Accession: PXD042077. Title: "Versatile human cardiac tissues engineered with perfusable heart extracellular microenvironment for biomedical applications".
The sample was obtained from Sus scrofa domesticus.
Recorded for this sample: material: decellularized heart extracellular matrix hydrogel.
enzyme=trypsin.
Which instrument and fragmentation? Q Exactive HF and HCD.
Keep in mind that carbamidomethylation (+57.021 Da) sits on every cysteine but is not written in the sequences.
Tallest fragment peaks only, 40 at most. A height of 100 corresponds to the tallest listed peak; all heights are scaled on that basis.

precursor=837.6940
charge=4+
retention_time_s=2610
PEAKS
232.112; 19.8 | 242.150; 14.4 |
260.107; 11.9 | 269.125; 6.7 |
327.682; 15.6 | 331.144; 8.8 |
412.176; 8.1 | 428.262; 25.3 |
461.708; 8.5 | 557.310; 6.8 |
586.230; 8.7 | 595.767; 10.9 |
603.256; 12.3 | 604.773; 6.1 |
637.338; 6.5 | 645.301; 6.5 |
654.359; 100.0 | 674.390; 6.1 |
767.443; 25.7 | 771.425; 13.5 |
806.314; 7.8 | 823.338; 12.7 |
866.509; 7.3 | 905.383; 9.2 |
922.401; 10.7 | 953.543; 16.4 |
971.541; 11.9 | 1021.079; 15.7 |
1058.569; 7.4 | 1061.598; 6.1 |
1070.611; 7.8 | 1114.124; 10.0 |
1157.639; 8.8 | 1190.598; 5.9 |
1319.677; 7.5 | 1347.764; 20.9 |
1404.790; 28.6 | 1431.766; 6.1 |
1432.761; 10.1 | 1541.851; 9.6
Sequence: CVASNAYGVAQSVVTLSVHGPPTVSVLPEGPVR (confidence 0.99)
Chemical formula: C147H239N41O46S
Neutral mass: 3346.747 Da
Residues whose order the peaks leave open: C1-V2, S4-A6, Y7-G8, A10-Q11, T15-V18, P21-V24, G30-R33
Fragment ions:
ion	m/z
y4	428.262
y5	557.310
y6	654.359
y6^2+	327.682
y7	767.443
y8	866.509
y9	953.543
y13	1347.764
y13^2+	674.390
y14	1404.790
y15	1541.851
y15^2+	771.425
y19^2+	971.541
y20^2+	1021.079
y21^2+	1070.611
y22^2+	1114.124
b2	260.107
b3	331.144
b6	603.256
b8	823.338
b9	922.401
y6-17	637.338
y21-18^2+	1061.598
b6-17	586.230
b8-17	806.314
b9-17	905.383
a2	232.112